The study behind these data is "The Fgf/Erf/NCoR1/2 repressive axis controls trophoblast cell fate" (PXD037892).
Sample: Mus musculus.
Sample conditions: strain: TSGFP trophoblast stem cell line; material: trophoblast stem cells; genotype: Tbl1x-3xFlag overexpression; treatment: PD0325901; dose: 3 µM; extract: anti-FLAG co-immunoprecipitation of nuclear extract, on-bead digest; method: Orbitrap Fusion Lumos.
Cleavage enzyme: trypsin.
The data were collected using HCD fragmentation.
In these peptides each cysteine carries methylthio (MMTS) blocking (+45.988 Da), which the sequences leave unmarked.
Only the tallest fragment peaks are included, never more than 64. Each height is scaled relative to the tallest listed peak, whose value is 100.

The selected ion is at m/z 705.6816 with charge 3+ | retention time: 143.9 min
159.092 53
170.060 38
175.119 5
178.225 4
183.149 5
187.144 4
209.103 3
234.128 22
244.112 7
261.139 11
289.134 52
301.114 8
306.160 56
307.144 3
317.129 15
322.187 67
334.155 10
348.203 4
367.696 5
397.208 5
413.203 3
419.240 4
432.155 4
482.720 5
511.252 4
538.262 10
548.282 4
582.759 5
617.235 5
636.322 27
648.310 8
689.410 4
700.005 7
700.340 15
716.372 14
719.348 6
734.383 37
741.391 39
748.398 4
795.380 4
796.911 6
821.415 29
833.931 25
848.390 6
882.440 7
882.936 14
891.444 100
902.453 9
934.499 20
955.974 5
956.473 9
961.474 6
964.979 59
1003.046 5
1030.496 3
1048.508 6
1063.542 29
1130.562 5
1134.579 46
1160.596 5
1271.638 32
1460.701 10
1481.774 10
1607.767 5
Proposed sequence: WFN[+0.9840]GQPIHAELSPVTDFR, probability 99%
Modified residues: deamidation on N3 | Chemical formula: C98H139N25O28 | Calculated mass: 2114.0221 Da | Precursor mass error: +0.4 ppm | Backbone bonds with an ion: 13 of 17 | Order taken from the database: G4-Q5, P6-I7, P13-V14, T15-D16
Peak assignments: 159.092 [immonium W]; 175.119 [y(1)+]; 209.103 [HA internal]; 301.114 [N[+0.9840]GQ internal]; 306.160 [a(2)+]; 322.187 [y(2)+]; 334.155 [b(2)+]; 348.203 [PIH internal]; 367.696 [y(6)++]; 413.203 [PVTD internal]; 419.240 [PIHA internal]; 432.155 [b(3)-NH3+]; 482.720 [b(8)-NH3++]; 538.262 [y(4)+]; 548.282 [PIHAE internal]; 582.759 [b(10)-NH3++]; 617.235 [b(5)-NH3+]; 636.322 [y(11)++]; 700.005 [parent-NH3+++]; 700.340 [parent-NH3+++ iso1]; 716.372 [y(6)-H2O+]; 734.383 [y(6)+]; 741.391 [y(13)++]; 796.911 [y(14)-NH3++]; 821.415 [y(7)+]; 833.931 [y(15)++]; 882.440 [y(16)-H2O++]; 882.936 [y(16)-NH3++]; 891.444 [y(16)++]; 934.499 [y(8)+]; 955.974 [y(17)-H2O++]; 956.473 [y(17)-NH3++]; 964.979 [y(17)++]; 1063.542 [y(9)+]; 1134.579 [y(10)+]; 1271.638 [y(11)+]; 1460.701 [b(13)-H2O+]; 1481.774 [y(13)+]